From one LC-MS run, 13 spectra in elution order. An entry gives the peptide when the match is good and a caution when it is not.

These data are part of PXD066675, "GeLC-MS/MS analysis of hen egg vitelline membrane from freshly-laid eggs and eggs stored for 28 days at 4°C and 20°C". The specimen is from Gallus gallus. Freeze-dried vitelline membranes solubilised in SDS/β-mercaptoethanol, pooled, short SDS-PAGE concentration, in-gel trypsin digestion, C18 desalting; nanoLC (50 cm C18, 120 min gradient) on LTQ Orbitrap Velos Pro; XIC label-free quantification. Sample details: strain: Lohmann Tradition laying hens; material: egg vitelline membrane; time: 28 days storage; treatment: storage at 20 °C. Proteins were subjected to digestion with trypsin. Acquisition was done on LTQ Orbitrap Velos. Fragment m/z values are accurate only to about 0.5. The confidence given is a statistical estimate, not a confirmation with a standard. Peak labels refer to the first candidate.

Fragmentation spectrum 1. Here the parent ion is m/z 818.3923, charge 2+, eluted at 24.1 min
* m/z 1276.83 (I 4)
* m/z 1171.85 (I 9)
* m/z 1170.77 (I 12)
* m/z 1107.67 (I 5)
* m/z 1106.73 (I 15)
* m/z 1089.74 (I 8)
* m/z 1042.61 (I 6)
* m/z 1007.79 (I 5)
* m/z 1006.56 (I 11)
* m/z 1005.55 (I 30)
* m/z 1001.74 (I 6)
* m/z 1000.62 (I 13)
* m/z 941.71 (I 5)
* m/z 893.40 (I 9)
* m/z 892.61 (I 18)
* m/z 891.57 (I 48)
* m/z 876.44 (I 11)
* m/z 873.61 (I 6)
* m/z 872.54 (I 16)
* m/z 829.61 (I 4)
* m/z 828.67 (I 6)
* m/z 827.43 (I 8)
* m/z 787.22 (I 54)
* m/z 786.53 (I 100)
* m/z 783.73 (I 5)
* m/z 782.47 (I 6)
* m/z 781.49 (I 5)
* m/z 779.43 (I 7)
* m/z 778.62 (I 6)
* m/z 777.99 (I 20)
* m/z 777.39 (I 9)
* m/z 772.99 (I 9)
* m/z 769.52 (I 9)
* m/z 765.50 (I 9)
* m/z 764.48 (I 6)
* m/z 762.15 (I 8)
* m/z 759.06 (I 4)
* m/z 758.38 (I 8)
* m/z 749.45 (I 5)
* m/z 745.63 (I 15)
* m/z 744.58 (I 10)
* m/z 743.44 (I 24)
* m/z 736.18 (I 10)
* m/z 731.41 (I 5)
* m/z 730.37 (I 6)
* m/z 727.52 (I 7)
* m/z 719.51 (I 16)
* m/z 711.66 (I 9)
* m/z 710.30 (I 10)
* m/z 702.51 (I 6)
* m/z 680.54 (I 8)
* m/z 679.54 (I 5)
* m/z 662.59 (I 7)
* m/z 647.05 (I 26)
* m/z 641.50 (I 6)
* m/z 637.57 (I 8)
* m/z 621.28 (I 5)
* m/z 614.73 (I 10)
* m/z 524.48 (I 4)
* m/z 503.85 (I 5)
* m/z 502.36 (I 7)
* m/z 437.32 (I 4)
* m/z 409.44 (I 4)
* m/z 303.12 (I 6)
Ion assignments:
y5: 680.54
y7: 891.57
y8: 1005.55
y9: 1106.73
y10^2: 647.05
y11^2: 711.66
y12^2: 762.15
b6: 745.63
y5-18: 662.59
y9-17: 1089.74
b6-18: 727.52
a4: 502.36
y7+i: 892.61
y8+i: 1006.56
y9+i: 1107.67
Candidate: LTEWTNPNTM(+15.99)EKR [medium]; LTEWTNP(+15.99)NTMEKR [very low]

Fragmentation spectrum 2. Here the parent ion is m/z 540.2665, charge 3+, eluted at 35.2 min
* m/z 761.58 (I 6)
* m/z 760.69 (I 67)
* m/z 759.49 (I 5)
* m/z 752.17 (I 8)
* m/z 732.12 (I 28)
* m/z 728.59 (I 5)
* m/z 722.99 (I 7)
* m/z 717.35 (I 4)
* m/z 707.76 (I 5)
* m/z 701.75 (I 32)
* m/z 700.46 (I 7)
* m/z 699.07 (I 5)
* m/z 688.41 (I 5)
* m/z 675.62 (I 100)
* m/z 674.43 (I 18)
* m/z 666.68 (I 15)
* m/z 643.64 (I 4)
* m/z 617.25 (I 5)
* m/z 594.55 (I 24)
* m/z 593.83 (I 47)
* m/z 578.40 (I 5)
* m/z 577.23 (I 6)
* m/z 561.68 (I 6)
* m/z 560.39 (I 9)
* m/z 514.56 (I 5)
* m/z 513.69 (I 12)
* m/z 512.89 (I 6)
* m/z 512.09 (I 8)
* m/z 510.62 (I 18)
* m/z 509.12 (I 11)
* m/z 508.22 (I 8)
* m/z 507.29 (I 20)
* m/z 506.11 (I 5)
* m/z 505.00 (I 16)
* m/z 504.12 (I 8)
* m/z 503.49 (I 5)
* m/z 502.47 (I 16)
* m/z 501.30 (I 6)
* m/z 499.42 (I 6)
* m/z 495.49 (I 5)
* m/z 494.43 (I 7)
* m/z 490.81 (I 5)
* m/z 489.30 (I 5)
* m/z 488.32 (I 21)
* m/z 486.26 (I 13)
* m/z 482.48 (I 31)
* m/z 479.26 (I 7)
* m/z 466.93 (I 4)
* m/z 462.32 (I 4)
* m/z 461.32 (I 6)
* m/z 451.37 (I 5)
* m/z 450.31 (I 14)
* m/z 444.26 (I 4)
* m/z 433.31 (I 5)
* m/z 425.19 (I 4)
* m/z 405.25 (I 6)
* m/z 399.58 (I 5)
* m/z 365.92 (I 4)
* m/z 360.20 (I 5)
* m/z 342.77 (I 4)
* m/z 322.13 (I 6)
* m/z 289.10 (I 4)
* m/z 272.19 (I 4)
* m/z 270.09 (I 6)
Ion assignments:
y3: 425.19
y10^2: 593.83
y11^2: 675.62
y12^2: 732.12
y12^3: 488.32
y13^2: 760.69
y13^3: 507.29
b4: 433.31
Candidate: VGLYTQC(+57.02)MGP(+15.99)AHLR [very low]; VGLYTQC(+57.02)MGPAH(+15.99)LR [very low]; VGLYTQC(+57.02)M(+15.99)GPAHLR [very low]

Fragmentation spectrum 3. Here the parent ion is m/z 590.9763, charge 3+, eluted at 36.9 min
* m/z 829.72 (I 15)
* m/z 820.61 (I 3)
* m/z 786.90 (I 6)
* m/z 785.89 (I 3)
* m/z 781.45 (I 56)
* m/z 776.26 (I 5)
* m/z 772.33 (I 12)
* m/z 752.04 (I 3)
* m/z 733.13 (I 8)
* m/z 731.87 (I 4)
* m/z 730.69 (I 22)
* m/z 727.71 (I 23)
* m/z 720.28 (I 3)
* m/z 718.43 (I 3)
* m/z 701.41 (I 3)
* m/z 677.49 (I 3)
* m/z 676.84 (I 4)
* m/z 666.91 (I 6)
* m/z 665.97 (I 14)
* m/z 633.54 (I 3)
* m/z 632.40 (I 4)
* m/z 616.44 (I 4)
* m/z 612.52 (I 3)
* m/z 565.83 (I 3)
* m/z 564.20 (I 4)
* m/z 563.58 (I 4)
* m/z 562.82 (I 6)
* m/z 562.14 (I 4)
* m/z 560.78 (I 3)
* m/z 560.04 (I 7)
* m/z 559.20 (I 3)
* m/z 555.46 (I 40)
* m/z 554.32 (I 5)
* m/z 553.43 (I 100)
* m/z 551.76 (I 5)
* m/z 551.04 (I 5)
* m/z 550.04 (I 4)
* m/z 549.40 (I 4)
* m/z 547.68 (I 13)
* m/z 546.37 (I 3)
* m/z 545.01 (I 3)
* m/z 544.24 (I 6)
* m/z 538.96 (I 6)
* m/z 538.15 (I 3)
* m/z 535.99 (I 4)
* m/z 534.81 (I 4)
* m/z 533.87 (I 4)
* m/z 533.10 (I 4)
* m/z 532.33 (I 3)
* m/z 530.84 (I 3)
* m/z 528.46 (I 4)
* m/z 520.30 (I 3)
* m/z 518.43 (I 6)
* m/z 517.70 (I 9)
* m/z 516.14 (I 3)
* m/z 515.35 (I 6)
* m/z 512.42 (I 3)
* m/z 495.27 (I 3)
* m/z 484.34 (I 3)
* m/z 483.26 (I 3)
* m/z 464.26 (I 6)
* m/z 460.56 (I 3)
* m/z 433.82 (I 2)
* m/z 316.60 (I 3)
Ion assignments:
y4: 464.26
y6: 632.40
y12^2: 665.97
y13^2: 730.69
y15^2: 829.72
y15^3: 553.43
y14-18^2 or y14-17^2: 772.33
Candidate: LPTEVRP(+15.99)GLC(+57.02)PATSTR [low]

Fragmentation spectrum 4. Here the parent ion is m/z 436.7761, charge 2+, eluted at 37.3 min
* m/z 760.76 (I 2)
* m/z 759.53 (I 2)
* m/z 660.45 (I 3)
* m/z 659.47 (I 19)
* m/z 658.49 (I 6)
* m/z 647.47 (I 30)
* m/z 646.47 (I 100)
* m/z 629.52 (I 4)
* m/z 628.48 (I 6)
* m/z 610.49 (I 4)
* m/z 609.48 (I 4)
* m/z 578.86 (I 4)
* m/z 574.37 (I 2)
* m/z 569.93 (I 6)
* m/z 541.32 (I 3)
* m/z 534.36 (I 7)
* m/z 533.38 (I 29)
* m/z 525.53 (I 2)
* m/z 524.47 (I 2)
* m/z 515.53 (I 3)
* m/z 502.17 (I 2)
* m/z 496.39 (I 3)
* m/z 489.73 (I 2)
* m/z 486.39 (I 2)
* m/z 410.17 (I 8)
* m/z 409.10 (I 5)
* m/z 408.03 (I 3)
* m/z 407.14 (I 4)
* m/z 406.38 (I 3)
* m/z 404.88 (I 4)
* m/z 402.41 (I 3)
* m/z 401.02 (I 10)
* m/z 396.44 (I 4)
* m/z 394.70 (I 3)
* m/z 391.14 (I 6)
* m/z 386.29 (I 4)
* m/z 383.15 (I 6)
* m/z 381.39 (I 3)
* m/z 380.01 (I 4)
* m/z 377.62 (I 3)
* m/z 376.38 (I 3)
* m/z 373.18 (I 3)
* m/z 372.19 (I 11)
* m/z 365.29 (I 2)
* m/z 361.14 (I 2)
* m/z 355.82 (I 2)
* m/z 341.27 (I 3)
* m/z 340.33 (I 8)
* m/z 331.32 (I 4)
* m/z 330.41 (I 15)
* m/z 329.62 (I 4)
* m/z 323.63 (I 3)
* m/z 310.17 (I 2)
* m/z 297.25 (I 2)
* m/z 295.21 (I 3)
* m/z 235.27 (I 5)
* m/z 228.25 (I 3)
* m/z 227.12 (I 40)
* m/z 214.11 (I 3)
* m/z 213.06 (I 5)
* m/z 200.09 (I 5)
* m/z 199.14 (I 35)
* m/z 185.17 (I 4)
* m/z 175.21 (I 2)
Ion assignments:
y3: 331.32
y5: 533.38
y6: 646.47
y7: 759.53
b2: 227.12
b3: 340.33
y6-18: 628.48
b5-18: 524.47
a2: 199.14
y5+i: 534.36
y6+i: 647.47
Candidate: LLLTTPSK [low]

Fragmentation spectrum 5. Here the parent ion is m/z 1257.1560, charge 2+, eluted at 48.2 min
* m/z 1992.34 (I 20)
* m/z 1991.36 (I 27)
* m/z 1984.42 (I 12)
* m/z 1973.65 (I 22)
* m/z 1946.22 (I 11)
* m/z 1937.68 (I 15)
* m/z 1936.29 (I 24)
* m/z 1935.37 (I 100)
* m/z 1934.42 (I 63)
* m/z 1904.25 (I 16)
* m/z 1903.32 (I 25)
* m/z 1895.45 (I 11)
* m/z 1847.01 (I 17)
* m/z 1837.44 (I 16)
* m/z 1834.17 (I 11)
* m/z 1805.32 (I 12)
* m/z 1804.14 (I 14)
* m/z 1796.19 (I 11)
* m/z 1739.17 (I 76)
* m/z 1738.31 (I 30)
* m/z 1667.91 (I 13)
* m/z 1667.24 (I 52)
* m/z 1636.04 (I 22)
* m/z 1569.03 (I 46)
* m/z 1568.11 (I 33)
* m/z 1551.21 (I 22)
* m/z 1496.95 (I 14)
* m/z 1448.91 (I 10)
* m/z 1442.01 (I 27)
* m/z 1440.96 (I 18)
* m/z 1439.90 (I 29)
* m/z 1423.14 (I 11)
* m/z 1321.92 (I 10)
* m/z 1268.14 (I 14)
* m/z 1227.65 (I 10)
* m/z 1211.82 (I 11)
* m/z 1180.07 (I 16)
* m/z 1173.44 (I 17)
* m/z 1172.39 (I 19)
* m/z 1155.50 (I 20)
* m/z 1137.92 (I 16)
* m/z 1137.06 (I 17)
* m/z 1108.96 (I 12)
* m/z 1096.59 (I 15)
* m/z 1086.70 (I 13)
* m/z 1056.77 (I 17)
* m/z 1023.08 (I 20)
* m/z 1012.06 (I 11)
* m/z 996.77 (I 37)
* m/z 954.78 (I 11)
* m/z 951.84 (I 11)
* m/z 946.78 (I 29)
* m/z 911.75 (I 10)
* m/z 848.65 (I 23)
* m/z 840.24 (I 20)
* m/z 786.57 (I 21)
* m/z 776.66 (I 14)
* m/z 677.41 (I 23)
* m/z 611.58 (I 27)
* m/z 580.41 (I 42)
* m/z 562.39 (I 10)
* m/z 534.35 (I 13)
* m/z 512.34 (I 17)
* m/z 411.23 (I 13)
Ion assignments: no ion series assigned
Candidate: no peptide assigned

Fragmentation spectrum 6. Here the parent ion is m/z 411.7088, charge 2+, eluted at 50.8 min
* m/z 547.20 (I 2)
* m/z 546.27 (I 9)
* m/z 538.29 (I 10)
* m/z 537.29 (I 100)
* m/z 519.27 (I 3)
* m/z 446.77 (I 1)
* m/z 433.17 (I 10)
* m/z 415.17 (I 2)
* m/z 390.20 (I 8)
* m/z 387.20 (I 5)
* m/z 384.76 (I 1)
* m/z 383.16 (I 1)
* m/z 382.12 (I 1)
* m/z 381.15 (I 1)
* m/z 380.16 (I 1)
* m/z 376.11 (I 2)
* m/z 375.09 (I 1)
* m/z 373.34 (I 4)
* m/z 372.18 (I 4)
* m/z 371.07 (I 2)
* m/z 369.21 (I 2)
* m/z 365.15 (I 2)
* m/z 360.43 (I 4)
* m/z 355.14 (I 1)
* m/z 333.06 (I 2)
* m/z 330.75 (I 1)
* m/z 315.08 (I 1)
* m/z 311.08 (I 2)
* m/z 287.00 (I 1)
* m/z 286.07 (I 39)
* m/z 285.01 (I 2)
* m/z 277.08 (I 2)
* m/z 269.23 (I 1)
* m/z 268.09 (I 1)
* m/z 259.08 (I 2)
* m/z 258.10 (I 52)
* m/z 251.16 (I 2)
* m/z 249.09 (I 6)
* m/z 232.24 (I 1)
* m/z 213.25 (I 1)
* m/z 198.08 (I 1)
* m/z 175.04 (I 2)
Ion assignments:
y4: 390.20
y5: 537.29
b2: 286.07
b3: 433.17
y4-18: 372.18
y5-18: 519.27
b3-18: 415.17
a2: 258.10
y5+i: 538.29
Candidate: (+57.02)-DLFGTGR [very low]; D(+57.02)LFGTGR [very low]

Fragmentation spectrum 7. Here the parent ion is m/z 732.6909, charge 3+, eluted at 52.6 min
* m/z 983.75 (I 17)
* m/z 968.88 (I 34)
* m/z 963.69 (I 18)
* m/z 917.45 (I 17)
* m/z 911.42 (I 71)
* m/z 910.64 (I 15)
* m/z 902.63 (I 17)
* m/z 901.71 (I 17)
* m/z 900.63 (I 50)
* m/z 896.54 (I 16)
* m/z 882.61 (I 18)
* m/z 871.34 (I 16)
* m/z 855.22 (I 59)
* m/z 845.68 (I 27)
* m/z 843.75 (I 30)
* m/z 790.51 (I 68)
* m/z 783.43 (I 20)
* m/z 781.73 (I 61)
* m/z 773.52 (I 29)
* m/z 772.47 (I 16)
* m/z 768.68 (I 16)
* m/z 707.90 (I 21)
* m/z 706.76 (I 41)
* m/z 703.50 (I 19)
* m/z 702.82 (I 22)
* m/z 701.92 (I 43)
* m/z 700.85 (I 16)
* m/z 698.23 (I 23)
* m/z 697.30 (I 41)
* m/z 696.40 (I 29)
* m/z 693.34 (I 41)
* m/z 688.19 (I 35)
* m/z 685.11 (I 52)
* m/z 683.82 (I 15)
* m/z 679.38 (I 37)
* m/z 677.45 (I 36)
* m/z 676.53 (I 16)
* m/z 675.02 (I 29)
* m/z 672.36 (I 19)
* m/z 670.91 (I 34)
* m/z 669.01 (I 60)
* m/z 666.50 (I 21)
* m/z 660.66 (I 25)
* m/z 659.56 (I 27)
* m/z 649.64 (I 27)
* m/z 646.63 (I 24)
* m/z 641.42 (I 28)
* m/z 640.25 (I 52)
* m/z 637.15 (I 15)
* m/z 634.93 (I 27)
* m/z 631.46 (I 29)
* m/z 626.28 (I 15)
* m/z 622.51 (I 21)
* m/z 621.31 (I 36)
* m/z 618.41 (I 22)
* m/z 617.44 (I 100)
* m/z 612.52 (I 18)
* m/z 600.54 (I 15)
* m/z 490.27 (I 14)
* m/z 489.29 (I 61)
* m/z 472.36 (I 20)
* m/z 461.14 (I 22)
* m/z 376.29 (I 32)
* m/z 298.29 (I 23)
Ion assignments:
y3: 376.29
y4: 489.29
y5: 617.44
y7: 843.75
y8: 900.63
b7: 773.52
b9: 917.45
b13^2: 677.45
b15^2: 790.51
b17^2: 911.42
y4-17: 472.36
y8-18: 882.61
y4+i: 490.27
y5+i: 618.41
y8+i: 901.71
Candidate: ATNRNTDGSTDYGILQINSR [fairly high]
Precursor mass error: -2.6 ppm
Backbone bonds with an ion: 7 of 19
Protein's organism: Gallus gallus
Termini: one end was not made by the enzyme
Order taken from the database: A1-D7, G8-S9, T10-Y12, N18-R20

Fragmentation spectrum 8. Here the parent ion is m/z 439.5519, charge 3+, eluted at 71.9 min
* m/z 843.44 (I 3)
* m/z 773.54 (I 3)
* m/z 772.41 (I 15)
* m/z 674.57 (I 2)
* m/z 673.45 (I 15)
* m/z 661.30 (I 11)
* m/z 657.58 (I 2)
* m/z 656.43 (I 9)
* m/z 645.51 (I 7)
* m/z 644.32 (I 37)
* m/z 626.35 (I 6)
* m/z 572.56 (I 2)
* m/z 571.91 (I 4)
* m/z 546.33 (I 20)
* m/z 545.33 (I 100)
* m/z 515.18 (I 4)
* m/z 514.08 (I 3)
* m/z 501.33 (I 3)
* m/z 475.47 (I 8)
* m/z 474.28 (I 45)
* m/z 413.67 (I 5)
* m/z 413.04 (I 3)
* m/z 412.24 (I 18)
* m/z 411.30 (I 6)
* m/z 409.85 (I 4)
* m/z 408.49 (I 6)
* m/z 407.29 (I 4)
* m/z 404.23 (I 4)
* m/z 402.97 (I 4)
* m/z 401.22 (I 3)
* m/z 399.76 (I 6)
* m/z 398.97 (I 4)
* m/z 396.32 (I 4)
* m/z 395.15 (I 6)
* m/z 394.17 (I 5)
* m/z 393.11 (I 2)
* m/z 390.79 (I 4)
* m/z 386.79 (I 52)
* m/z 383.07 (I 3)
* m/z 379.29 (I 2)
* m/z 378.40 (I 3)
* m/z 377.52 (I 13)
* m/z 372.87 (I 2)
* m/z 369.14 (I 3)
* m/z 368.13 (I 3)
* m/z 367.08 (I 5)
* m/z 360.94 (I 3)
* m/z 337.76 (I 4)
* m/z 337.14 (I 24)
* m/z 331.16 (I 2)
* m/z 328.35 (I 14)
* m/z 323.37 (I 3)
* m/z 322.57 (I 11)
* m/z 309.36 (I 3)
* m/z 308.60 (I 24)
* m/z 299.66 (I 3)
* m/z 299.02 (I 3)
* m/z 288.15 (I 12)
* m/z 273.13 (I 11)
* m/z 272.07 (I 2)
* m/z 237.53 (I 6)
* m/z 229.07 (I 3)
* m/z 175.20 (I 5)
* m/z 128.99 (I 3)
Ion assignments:
y1: 175.20
y2: 288.15
y3: 474.28
y4: 545.33
y5: 673.45
y5^2: 337.14
b2: 272.07
b5^2: 273.13
b6: 644.32
b6^2: 322.57
b8: 843.44
b10^2: 571.91
y5-17: 656.43
b4-18: 412.24
y6^2 or b7^2: 386.79
y6 or b7: 772.41
y3+i: 475.47
y4+i: 546.33
b6+i: 645.51
y5-17+i: 657.58
y5+i: 674.57
Candidate: C(+39.99)KGTDVQAWIR [medium]

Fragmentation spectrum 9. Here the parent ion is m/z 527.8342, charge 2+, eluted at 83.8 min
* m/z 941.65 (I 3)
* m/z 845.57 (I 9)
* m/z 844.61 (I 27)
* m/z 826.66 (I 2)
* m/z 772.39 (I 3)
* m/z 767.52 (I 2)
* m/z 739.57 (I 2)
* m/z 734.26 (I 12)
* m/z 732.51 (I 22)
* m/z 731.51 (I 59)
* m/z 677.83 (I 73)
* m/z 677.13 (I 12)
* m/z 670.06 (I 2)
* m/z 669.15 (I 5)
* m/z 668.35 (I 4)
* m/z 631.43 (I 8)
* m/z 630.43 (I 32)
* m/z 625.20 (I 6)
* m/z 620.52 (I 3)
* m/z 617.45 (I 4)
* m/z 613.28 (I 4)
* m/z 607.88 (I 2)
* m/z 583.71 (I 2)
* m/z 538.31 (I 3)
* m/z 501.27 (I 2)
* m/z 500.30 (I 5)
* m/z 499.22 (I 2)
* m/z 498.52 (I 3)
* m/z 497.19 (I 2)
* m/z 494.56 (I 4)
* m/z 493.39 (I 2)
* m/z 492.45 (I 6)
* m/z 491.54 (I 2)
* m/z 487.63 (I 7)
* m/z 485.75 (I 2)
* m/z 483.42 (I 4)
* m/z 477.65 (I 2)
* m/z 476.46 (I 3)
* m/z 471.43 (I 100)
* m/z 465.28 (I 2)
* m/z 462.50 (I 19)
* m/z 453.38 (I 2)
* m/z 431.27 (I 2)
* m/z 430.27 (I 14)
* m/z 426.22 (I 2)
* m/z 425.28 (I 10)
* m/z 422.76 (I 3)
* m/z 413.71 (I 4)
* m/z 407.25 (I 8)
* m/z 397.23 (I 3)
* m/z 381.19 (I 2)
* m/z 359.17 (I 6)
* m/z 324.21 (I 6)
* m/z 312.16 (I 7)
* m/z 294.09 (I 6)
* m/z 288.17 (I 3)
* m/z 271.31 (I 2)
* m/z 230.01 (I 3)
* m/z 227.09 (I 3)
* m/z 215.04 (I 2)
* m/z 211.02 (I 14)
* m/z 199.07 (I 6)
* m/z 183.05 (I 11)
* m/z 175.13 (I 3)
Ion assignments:
y1: 175.13
y2: 288.17
y3: 359.17
y4: 430.27
y6: 630.43
y7: 731.51
y8: 844.61
y8^2: 422.76
y9: 941.65
y9^2: 471.43
b2: 211.02
b3: 324.21
b4: 425.28
b5: 538.31
b8: 767.52
y5-18: 499.22
y5-17: 500.30
y6-17: 613.28
y9-18^2: 462.50
b4-18: 407.25
a2: 183.05
a4: 397.23
b4+i: 426.22
y4+i: 431.27
y6+i: 631.43
y7+i: 732.51
y8+i: 845.57
Candidate: LPITLSAALR [high]
Precursor mass error: -0.7 ppm
Backbone bonds with an ion: 9 of 9
Termini: one end was not made by the enzyme
Order taken from the database: none

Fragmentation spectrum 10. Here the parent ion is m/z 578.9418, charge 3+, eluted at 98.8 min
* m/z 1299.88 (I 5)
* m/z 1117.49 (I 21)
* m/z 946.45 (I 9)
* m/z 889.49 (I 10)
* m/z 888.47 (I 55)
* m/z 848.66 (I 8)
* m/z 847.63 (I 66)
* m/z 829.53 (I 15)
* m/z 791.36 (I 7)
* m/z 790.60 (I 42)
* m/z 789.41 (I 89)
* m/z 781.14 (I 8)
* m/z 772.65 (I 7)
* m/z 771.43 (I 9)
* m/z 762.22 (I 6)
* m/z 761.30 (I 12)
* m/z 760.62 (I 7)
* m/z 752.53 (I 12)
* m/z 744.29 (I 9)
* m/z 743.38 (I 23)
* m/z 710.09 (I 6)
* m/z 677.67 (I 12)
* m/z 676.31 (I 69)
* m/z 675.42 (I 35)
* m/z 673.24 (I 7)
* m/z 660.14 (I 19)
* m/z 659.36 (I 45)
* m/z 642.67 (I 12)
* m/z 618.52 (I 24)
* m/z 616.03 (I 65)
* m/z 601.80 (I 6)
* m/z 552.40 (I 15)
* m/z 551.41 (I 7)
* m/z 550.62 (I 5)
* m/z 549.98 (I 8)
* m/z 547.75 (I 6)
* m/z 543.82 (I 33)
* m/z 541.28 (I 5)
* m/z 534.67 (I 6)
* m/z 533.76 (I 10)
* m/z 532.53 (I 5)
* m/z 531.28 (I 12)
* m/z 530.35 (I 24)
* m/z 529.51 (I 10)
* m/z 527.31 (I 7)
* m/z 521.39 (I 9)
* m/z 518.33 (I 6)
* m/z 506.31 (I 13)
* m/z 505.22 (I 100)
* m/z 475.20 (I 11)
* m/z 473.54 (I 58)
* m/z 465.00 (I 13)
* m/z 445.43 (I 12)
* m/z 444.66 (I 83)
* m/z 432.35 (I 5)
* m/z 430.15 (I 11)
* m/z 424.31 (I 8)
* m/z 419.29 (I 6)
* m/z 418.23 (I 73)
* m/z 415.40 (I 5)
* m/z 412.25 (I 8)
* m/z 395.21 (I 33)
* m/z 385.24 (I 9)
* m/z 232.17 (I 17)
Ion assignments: no ion series assigned
Candidate: not identified

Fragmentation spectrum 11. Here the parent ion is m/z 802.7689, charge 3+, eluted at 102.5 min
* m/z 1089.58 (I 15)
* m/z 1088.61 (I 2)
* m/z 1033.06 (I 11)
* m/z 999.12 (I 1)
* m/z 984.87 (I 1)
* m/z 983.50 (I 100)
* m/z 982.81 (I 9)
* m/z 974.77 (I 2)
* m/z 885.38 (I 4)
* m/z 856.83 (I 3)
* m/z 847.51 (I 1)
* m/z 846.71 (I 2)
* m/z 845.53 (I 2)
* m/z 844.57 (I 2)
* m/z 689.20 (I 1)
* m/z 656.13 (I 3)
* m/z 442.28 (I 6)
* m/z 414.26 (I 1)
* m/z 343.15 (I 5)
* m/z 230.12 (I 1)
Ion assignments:
y14^2: 856.83
y15^2: 885.38
y17^2: 983.50
y19^2: 1089.58
b2: 230.12
b3: 343.15
b4: 442.28
b9-18: 845.53
b9-18+i: 846.71
Candidate: TQLVPVGPATLQLPFPSH(+57.02)YQR [very low]

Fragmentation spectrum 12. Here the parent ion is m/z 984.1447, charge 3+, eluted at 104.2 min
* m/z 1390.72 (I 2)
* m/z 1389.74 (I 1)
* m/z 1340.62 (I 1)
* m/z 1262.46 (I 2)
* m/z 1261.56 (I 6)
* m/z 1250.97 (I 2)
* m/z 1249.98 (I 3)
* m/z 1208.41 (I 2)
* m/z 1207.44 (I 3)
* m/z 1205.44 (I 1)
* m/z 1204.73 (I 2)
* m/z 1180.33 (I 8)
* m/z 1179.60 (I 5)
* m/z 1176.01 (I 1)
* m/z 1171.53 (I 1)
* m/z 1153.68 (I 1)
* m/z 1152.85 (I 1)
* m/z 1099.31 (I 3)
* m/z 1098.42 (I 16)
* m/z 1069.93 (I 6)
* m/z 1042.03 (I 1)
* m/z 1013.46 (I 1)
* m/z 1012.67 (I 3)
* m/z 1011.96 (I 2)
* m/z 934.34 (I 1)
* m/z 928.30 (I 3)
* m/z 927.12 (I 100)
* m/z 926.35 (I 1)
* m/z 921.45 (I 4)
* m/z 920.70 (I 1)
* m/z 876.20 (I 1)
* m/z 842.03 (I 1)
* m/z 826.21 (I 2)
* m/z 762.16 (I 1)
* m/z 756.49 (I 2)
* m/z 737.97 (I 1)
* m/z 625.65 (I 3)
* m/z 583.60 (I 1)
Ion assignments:
y11^2: 625.65
y18^2: 1012.67
y19^2: 1069.93
y20^2: 1098.42
y21^2: 1179.60
y22^2: 1261.56
Candidate: ATPC(+57.02)YYGNTATVQ(+0.98)C(+57.02)LPEGHFVLVVPR [low]; ATPC(+57.02)YYGN(+0.98)TATVQC(+57.02)LPEGHFVLVVPR [very low]

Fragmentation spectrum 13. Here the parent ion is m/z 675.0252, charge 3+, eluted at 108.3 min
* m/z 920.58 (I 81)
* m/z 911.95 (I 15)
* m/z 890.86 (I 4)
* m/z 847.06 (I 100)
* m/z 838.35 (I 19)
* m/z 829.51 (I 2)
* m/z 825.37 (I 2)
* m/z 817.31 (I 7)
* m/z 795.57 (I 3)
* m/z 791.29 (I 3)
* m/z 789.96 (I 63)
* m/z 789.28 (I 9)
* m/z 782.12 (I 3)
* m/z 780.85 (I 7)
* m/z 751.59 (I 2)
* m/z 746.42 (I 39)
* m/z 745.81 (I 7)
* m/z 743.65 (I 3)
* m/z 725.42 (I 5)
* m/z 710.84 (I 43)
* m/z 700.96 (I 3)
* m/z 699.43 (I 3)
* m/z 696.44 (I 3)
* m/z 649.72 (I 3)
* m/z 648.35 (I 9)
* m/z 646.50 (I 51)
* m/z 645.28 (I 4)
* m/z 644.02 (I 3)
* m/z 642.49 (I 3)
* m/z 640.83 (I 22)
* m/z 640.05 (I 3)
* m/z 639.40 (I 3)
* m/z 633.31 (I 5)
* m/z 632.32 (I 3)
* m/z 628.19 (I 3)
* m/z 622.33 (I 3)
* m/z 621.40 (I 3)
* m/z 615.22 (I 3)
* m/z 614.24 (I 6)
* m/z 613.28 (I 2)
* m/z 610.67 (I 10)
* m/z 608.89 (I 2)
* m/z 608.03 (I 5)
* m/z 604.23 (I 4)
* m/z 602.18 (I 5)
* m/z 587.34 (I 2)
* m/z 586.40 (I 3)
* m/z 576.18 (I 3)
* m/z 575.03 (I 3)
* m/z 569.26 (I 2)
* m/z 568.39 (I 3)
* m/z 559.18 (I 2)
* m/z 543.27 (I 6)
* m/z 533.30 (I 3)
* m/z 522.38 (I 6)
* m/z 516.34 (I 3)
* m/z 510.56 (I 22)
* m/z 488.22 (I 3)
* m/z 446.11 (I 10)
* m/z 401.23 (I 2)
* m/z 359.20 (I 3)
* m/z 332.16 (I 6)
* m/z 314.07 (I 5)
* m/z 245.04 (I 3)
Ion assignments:
y4: 522.38
y5: 621.40
y8^2: 510.56
y10^2: 610.67
y12^2: 710.84
y13^2: 746.42
y14^2: 789.28
y17^3: 646.50
b3: 332.16
b4: 446.11
b5: 533.30
b6: 604.23
Candidate: SPFNSALSAEERLVFSLR [high]
Precursor mass error: +0.2 ppm
Backbone bonds with an ion: 9 of 17
Protein's organism: Gallus gallus
Termini: one end was not made by the enzyme
Order taken from the database: P2-F3, L7-S8, A9-E10, E11-L13, F15-R18